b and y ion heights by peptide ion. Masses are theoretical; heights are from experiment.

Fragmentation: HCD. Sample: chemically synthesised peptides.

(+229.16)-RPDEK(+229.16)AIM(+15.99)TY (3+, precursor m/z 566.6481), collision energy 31
182.081 | 340 (y1)
193.639 | 110 (b1++)
283.129 | 370 (y2)
299.679 | 999 (b3++)
364.200 | 80 (b4++)
430.164 | 80 (y3)
542.829 | 140 (b5++)
578.348 | 230 (b6++)
598.351 | 150 (b3)
634.890 | 519 (b7++)
708.408 | 310 (b8++)
1100.586 | 170 (y7)
1312.666 | 40 (y9)

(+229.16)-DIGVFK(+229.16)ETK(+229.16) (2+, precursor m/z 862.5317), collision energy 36
345.197 | 519 (b1)
376.276 | 280 (y1)
458.281 | 240 (b2)
477.323 | 320 (y2)
515.303 | 220 (b3)
555.850 | 70 (y5++)
605.384 | 70 (y6++)
606.366 | 80 (y3)
614.371 | 270 (b4)
624.374 | 110 (b7++)
633.895 | 110 (y7++)
690.437 | 999 (y8++)
761.440 | 110 (b5)
963.624 | 80 (y4)
1110.692 | 300 (y5)
1118.697 | 100 (b6)
1247.740 | 110 (b7)
1266.782 | 340 (y7)
1379.866 | 100 (y8)

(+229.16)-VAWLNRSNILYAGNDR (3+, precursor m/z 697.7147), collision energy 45
175.119 | 999 (y1)
290.146 | 60 (y2)
329.239 | 390 (b1)
400.276 | 619 (b2)
404.189 | 30 (y3)
461.210 | 130 (y4)
485.295 | 30 (b6++)
528.811 | 40 (b7++)
532.247 | 180 (y5)
585.833 | 310 (b8++)
586.355 | 599 (b3)
639.831 | 20 (y11++)
642.375 | 150 (b9++)
695.311 | 240 (y6)
698.917 | 80 (b10++)
699.439 | 240 (b4)
753.395 | 30 (y13++)
780.448 | 30 (b11++)
808.395 | 230 (y7)
813.482 | 100 (b5)
881.953 | 30 (y15++)
921.479 | 80 (y8)
1035.522 | 60 (y9)
1122.554 | 100 (y10)
1170.658 | 30 (b8)

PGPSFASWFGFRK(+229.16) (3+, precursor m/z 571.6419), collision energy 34
155.081 | 220 (b2)
252.134 | 10 (b3)
339.166 | 30 (b4)
368.737 | 20 (y4++)
376.276 | 80 (y1)
442.271 | 30 (y5++)
486.235 | 10 (b5)
535.311 | 80 (y6++)
578.827 | 360 (y7++)
614.345 | 619 (y8++)
687.880 | 629 (y9++)
731.396 | 849 (y10++)
779.922 | 450 (y11++)
808.433 | 999 (y12++)
883.535 | 20 (y5)

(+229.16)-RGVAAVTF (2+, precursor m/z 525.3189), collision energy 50
166.086 | 999 (y1)
267.134 | 460 (y2)
307.203 | 519 (b4++)
342.721 | 829 (b5++)
386.271 | 200 (b1)
392.256 | 180 (b6++)
443.293 | 110 (b2)
542.361 | 120 (b3)
613.398 | 500 (b4)
684.435 | 969 (b5)
783.504 | 110 (b6)